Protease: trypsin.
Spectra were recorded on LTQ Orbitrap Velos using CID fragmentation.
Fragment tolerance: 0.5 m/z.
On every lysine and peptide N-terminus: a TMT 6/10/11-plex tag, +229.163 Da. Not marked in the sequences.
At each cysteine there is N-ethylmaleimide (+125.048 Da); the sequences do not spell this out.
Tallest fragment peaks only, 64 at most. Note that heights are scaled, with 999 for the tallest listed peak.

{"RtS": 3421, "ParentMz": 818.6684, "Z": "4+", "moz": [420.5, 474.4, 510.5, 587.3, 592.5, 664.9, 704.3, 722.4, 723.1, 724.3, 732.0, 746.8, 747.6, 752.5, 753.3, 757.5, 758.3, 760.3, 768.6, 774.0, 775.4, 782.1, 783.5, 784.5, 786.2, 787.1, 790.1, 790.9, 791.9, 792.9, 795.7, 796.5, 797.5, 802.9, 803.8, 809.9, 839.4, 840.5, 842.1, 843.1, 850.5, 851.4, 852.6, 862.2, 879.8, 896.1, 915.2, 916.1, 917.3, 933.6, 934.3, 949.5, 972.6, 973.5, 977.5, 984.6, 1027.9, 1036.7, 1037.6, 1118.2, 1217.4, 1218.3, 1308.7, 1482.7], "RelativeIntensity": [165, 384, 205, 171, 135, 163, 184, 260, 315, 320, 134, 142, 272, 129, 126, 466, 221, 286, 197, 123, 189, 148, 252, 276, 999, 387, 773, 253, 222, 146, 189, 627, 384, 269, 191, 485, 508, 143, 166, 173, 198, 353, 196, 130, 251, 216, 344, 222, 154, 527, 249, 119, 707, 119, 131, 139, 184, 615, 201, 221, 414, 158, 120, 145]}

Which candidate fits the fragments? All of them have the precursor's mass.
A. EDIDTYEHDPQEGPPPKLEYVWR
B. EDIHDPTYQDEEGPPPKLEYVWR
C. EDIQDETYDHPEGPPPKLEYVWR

B, sequence EDIHDPTYQDEEGPPPKLEYVWR.

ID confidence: 99%
Assignments:
y5 752.5
y10 2+ 757.5
y11 2+ 786.2
y12 2+ 850.5
y13 2+ 915.2
y14 2+ 972.6
y15 2+ 1036.7
y16 2+ 1118.2
y18 2+ 1217.4
y20 3+ 896.1
y21 3+ 933.6
b2 474.4
b3 587.3
b4 724.3
b5 839.4
b5 2+ 420.5
b9 2+ 664.9
b10 2+ 722.4
b12 2+ 851.4
b13 2+ 879.8
b5 isotope 840.5